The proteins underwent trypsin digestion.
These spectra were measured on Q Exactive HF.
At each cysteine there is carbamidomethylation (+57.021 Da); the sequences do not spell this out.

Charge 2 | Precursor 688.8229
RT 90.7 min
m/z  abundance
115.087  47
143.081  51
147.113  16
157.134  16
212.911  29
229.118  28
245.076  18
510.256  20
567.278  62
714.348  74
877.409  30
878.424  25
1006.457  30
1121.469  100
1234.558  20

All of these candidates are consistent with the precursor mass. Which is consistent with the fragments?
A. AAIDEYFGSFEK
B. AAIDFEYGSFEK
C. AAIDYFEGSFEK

Select A (AAIDEYFGSFEK).

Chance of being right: 99%
Peak identities: {"y1": 147.11, "y4": 510.26, "y5": 567.28, "y6": 714.35, "y7": 877.41, "y8": 1006.46, "y9": 1121.47, "y10": 1234.56, "b2": 143.08, "a2": 115.09, "ID internal": 229.12, "DE internal": 245.08}